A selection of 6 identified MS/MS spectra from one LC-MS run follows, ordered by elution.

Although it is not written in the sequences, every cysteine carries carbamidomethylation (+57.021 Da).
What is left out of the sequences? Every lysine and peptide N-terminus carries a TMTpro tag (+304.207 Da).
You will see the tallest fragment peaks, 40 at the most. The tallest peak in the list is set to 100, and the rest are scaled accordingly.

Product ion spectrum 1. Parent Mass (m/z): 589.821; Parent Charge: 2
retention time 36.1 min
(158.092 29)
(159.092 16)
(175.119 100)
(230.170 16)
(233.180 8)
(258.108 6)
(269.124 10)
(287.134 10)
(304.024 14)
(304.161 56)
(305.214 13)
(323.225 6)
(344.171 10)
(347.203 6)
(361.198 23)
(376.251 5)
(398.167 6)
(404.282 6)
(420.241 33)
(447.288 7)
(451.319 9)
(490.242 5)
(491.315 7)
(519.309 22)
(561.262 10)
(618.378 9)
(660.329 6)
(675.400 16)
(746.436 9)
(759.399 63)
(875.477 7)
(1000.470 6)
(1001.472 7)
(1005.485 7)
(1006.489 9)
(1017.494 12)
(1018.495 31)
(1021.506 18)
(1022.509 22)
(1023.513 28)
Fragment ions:
175.12	y1 +R
304.16	y2 +E
561.26	y5 +GAE
660.33	y6 +V
759.40	y7 +V
420.24	b1 +D
519.31	b2 +V
618.38	b3 +V
675.40	b4 +G
746.44	b5 +A
875.48	b6 +E
158.09	y1-NH3
287.13	y2-NH3
491.32	a2
258.11	int. GAE
305.21	whole tag
Peptide: DVVGAEER - confident
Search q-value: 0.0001; Precursor neutral mass: 1177.627 Da; Residues whose order the peaks leave open: none

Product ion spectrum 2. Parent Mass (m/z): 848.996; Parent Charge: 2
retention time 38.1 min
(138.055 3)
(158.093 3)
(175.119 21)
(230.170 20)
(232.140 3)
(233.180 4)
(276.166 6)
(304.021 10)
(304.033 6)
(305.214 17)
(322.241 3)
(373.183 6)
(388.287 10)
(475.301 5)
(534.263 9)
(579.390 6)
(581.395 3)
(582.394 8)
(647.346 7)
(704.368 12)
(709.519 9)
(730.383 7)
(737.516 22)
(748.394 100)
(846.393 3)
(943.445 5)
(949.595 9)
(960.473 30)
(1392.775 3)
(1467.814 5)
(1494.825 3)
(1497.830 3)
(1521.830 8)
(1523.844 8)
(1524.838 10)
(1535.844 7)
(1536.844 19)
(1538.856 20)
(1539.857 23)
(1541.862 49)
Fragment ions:
175.12	y1 +R
276.17	y2 +T
534.26	y5 +GSN
647.35	y6 +L
748.39	y7 +T
960.47	y9 +PD
737.52	b1 +K
949.60	b3 +PD
158.09	y1-NH3
373.18	y3-NH3
730.38	y7-H2O
846.39	y8-NH3
943.45	y9-NH3
709.52	a1
305.21	whole tag
Peptide: KPDTLGSNTR - confident
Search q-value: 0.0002; Precursor neutral mass: 1695.977 Da; Residues whose order the peaks leave open: P2-D3, G6-N8

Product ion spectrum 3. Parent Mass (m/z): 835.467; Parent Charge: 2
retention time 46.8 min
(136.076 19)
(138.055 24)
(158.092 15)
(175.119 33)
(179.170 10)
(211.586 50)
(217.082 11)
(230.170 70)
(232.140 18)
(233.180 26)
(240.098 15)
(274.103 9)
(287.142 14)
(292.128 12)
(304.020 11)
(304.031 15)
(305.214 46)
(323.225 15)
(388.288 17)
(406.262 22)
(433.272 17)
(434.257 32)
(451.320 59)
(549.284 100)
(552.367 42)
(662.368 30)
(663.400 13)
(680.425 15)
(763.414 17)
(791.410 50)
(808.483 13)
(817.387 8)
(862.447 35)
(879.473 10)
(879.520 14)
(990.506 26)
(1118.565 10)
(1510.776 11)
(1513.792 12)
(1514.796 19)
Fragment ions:
451.32	y1 +K
552.37	y2 +T
680.43	y3 +Q
808.48	y4 +Q
879.52	y5 +A
434.26	b1 +E
549.28	b2 +D
662.37	b3 +L
791.41	b4 +E
862.45	b5 +A
990.51	b6 +Q
1118.57	b7 +Q
663.40	y3-NH3
406.26	a1
763.41	a4
305.21	whole tag
Peptide: EDLEAQQTK - confident
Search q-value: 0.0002; Precursor neutral mass: 1668.919 Da; Residues whose order the peaks leave open: none

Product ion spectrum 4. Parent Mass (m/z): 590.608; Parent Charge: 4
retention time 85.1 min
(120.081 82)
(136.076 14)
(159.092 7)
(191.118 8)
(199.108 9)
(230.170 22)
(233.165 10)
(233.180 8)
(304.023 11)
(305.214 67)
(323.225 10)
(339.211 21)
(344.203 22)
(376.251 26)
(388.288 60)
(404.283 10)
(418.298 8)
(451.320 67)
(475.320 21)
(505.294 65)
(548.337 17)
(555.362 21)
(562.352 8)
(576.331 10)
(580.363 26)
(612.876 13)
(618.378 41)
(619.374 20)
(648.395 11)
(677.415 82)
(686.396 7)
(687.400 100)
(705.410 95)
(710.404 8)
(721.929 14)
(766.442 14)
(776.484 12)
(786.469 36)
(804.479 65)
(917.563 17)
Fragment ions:
451.32	y1 +K
580.36	y2 +E
677.42	y3 +P
339.21	y3++
555.36	y4++ +K
612.88	y5++ +D
648.40	y6++ +A
721.93	y7++ +F
376.25	b1 +A
505.29	b2 +E
618.38	b3 +L
705.41	b4 +S
804.48	b5 +V
917.56	b6 +I
562.35	y2-H2O
687.40	b4-H2O
786.47	b5-H2O
776.48	a5
548.34	int. DK
619.37	int. ADK
766.44	int. FADK
120.08	Imm-F
305.21	whole tag
Peptide: AELSVIFADKPEK - confident
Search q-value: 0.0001; Precursor neutral mass: 2358.403 Da; Residues whose order the peaks leave open: none

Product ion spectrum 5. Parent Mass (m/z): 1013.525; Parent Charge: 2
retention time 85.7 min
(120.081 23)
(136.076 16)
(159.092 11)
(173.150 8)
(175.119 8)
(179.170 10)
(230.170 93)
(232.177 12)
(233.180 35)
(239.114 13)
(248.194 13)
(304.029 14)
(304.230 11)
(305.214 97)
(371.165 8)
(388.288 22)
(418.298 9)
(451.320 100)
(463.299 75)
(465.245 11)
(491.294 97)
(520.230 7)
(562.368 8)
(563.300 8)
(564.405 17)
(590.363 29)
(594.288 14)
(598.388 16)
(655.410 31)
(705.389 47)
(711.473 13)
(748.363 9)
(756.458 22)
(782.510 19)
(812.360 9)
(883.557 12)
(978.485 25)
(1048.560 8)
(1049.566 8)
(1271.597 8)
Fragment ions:
451.32	y1 +K
598.39	y2 +F
655.41	y3 +G
756.46	y4 +T
1048.56	y6 +YE
491.29	b1 +W
590.36	b2 +V
705.39	b3 +D
978.49	b6 +GTD
463.30	a1
562.37	a2
120.08	Imm-F
136.08	Imm-Y
159.09	Imm-W
305.21	whole tag
1049.57	y6 isotope
Peptide: WVDGTDYETGFK - confident
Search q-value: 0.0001; Precursor neutral mass: 2025.035 Da; Residues whose order the peaks leave open: G4-D6, Y7-E8

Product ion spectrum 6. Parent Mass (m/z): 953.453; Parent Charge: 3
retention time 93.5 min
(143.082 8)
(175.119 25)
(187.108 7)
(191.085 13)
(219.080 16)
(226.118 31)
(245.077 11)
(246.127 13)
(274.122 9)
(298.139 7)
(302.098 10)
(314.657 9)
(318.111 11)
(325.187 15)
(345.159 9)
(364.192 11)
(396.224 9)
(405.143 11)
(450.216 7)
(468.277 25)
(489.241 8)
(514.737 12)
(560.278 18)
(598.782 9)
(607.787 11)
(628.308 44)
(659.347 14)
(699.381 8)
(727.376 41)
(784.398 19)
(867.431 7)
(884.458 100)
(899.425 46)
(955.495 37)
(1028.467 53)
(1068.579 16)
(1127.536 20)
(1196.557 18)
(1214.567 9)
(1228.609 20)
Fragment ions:
175.12	y1 +R
489.24	y4 +NAE
560.28	y5 +A
659.35	y6 +V
884.46	y8 +PQ
955.50	y9 +A
1068.58	y10 +L
1228.61	y11 +C
468.28	b1 +Y
628.31	b2 +C
727.38	b3 +V
784.40	b4 +G
899.43	b5 +D
1028.47	b6 +E
1127.54	b7 +V
1214.57	b8 +S
867.43	y8-NH3
1196.56	b8-H2O
699.38	a3
187.11	int. VS
191.09	int. SM-CO
219.08	int. SM
226.12	int. PQ
245.08	int. DE
246.13	int. CL-CO
274.12	int. CL
302.10	int. GDE
318.11	int. MAD
325.19	int. PQV
345.16	int. CLA
396.22	int. APQV
405.14	int. SMAD
Peptide: YCVGDEVSMADVCLAPQVANAER - confident
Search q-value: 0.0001; Precursor neutral mass: 2857.337 Da; Residues whose order the peaks leave open: M9-V12, P16-Q17, N20-E22

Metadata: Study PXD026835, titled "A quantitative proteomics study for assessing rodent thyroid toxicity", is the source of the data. Source species: Rattus norvegicus. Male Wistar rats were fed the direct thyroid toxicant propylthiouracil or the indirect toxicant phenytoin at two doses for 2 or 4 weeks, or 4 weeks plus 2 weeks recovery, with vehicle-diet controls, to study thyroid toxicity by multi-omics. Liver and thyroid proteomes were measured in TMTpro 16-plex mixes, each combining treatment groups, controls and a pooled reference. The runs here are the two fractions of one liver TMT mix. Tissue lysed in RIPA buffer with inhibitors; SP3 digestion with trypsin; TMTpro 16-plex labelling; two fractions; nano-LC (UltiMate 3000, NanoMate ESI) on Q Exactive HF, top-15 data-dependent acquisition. Sample conditions: strain: Wistar (RjHan:WI), male; material: liver; fraction: 2. Proteins were cut into peptides with trypsin. Instrument: Q Exactive HF, HCD.